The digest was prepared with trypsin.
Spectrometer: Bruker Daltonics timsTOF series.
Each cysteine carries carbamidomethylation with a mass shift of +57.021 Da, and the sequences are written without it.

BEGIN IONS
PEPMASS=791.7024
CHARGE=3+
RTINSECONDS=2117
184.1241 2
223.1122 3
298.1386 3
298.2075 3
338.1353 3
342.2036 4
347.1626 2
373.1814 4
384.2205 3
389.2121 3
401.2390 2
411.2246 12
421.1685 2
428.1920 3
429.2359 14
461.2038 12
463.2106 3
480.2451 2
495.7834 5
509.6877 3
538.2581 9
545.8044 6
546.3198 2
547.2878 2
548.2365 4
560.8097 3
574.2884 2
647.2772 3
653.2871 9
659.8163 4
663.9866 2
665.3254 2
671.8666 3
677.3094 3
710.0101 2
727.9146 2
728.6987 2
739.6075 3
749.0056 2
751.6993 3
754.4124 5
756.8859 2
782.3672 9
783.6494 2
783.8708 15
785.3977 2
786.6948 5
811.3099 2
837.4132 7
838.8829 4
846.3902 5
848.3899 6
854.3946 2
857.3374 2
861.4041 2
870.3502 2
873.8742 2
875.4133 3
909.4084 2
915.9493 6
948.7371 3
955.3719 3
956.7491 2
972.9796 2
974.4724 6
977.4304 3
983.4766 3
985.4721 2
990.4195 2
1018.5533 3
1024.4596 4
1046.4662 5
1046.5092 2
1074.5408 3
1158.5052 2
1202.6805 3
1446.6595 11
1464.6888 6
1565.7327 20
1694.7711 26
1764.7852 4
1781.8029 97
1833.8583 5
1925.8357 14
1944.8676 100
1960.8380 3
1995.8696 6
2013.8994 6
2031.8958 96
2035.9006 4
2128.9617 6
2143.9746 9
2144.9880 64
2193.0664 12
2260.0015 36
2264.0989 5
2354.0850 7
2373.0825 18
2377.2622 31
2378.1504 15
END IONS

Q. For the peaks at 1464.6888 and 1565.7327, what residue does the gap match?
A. A residue mass of 101.0477, that of threonine (T), matches the observed gap of 101.0439.

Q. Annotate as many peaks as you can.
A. 538.2581 y4; 653.2871 y5; 837.4132 y7; 974.4724 y8; 1464.6888 y12; 1565.7327 y13; 1694.7711 y14; 1781.8029 y15; 1944.8676 y16; 2031.8958 y17; 2144.9880 y18; 2260.0015 y19; 342.2036 b3; 429.2359 b4; 909.4084 b8; 1446.6595 y12-H2O; 838.8829 y14-H2O^2; 1764.7852 y15-NH3; 2013.8994 y17-H2O; 411.2246 b4-H2O; 574.2884 b5-H2O; 401.2390 a4; 2373.0825 precursor; 338.1353 int(SYS); 421.1685 int(ADAY)

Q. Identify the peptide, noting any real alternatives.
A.
* LDLSYSETFNQTHLADAYER | near certain

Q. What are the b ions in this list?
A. b3, b4 and b8.

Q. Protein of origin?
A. Glucose-6-phosphate 1-dehydrogenase (zwf, Q8XCJ6, Escherichia coli), residues 404 to 423.